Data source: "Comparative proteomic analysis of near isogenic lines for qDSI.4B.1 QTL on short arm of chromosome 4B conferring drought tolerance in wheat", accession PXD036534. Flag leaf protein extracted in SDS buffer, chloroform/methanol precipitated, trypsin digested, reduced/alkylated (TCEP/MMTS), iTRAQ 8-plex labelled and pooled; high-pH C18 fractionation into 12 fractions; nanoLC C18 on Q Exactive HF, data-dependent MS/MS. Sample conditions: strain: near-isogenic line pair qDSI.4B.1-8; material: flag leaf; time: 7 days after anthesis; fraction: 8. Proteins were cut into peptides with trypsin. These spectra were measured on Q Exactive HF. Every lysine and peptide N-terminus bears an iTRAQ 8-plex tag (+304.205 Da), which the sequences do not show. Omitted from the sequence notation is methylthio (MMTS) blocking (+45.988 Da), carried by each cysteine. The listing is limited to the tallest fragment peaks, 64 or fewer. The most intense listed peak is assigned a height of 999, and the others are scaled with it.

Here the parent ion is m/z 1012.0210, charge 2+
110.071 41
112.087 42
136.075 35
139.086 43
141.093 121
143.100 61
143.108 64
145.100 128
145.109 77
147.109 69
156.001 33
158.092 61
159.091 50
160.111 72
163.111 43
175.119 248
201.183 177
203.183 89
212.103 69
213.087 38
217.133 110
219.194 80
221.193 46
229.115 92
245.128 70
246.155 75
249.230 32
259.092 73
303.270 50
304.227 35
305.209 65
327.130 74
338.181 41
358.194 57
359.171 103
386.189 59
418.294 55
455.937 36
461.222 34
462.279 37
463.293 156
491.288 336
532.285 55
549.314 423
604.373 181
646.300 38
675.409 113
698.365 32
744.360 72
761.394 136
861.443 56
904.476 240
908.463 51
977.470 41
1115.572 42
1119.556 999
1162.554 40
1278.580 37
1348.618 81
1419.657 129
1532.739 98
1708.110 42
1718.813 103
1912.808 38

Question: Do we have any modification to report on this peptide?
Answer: None to report.

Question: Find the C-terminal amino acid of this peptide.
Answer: Arginine, written R.

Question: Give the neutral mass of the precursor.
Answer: Taking the proton mass 1.00728 off the m/z and then multiplying by 2 gives 2022.027 Da.

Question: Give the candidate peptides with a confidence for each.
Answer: WLAGGDPNFPDNLFR
Estimated probability: 99%

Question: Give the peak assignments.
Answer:
112.087	R-NH3 immonium
158.092	y1-NH3
159.091	W immonium
175.119	y1
212.103	int PN
213.087	int DP
217.133	int FP-CO
245.128	int FP
305.209	intact tag
327.130	int DPN
359.171	int PNF
463.293	a1
491.288	b1
532.285	y4-NH3
549.314	y4
604.373	b2
646.300	y11²⁺
675.409	b3
744.360	y6-NH3
761.394	y6
904.476	b6
908.463	y7
1115.572	b8
1119.556	y9
1348.618	y12
1419.657	y13
1532.739	y14

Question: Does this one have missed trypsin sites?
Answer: Missed sites: 0.